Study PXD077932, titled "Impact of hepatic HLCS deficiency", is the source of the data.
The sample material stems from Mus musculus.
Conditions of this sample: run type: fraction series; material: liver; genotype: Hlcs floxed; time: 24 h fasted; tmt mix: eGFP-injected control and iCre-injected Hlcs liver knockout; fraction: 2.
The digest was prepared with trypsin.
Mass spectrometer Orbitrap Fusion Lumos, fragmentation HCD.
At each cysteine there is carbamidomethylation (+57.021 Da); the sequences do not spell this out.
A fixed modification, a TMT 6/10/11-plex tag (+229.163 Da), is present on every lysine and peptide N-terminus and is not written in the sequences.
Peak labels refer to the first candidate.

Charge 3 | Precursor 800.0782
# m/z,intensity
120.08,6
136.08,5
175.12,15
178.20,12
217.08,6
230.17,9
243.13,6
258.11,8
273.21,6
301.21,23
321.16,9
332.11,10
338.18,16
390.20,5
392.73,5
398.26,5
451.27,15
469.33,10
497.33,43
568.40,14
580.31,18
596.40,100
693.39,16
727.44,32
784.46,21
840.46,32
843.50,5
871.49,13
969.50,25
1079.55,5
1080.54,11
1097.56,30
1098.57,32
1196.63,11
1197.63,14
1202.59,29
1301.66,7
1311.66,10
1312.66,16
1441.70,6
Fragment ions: b4 596.40 | b3 497.33 | y6 840.46 | b5 727.44 | y8+i 1098.57 | y8 1097.56 | b10 1202.59 | y7 969.50 | b1 301.21 | b6 784.46 | y4 580.31 | y5 693.39 | y10+i 1312.66 | y2 338.18 | y1 175.12 | y3 451.27 | a4 568.40 | y9+i 1197.63 | b7 871.49 | y8-NH3 1080.54 | y9 1196.63 | y10 1311.66 | int. SED 332.11 | a3 469.33 | cleaved tag 230.17 | y2-NH3 321.16 | int. QE 258.11 | b11 1301.66 | a1 273.21 | F immonium 120.08 | int. LE 243.13 | int. SE 217.08 | int. EFL 390.20 | a7 843.50 | Y immonium 136.08 | b2 398.26 | y8-H2O 1079.55
Best match: APVVMGSSEDVQEFLEIYR (almost certain)
Modified residues: only the fixed ones
Chemical formula: C104[13C]4H169N24[15N]O34S
Mass error: +1.6 ppm
Intensity explained: 97%
Backbone bonds with an ion: 17 of 18
Neutral mass: 2397.213 Da